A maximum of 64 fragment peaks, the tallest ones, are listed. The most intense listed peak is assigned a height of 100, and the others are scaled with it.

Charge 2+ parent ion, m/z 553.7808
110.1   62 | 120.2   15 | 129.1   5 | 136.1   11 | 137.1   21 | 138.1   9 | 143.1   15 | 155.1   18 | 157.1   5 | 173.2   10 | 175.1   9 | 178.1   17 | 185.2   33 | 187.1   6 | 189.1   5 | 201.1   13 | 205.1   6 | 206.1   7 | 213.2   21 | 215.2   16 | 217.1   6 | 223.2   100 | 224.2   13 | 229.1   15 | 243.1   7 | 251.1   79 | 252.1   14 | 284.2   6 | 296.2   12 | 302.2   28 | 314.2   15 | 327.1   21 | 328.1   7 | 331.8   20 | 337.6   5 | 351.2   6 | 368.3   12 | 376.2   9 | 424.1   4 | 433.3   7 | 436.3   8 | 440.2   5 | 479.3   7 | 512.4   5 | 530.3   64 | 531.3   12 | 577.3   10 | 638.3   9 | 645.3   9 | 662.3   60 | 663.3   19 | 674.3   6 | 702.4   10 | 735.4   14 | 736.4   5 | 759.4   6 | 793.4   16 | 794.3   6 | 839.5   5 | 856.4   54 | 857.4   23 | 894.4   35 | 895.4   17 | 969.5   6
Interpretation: HLPNDPMFK(+8)
Assignment confidence: 99%
Other contenders: none
Formula: C44[13C]6H75N11[15N]2O13S; Monoisotopic mass: 1105.5470 Da; Precursor error: +0.0 ppm; Matched intensity: 43%; Cleavages seen: 8 of 8; Organism: Homo sapiens; Measured neutral mass: 1105.547 Da
Peak labels:
120.2: F immonium
137.1: y1-H2O
155.1: y1
223.2: a2
251.1: b2
284.2: y2-H2O
302.2: y2
337.6: b6 2+
433.3: y3
512.4: y4-H2O
530.3: y4
531.3: y4 isotope
577.3: b5
645.3: y5
674.3: b6
759.4: y6
839.5: y7-NH3
856.4: y7
857.4: y7 isotope
969.5: y8

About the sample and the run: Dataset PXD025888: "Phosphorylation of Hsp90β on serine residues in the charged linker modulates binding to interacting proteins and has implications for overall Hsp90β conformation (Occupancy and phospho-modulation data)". Sample source (organism): Homo sapiens. Acquisition instrument: Orbitrap Fusion. The fragment scans are low resolution (about ±0.5 m/z).